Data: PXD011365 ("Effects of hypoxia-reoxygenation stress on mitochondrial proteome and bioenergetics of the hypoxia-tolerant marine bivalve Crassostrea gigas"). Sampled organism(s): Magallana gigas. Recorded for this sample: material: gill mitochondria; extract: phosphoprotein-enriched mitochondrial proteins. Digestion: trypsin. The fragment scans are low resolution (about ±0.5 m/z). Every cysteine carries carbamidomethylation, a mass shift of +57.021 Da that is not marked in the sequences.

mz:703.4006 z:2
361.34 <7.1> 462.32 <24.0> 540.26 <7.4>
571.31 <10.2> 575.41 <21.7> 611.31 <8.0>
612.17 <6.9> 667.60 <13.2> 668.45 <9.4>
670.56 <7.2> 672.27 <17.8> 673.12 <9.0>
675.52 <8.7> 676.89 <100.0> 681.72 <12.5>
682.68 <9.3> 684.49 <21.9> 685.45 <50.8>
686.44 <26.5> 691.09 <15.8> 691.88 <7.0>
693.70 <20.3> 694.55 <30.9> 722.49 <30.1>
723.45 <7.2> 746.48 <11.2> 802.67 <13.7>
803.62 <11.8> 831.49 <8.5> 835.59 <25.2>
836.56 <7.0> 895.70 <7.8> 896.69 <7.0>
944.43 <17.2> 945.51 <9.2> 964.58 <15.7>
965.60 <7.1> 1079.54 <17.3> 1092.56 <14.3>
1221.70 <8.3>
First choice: IAEQELFLTLTK
Probability: 99%
Competing matches: none
Chemical formula: C65H108N14O20
Explained intensity: 41%
Order not fixed by the main ion series: I1-A2, L10-K12
Identified fragments: 361.34 = y3 | 462.32 = y4 | 571.31 = b5 | 575.41 = y5 | 611.31 = y10(2+) | 684.49 = b6 | 694.55 = p-H2O(2+) | 722.49 = y6 | 723.45 = y6 M+1 | 831.49 = b7 | 835.59 = y7 | 836.56 = y7 M+1 | 944.43 = b8 | 945.51 = b8 M+1 | 964.58 = y8 | 965.60 = y8 M+1 | 1092.56 = y9 | 1221.70 = y10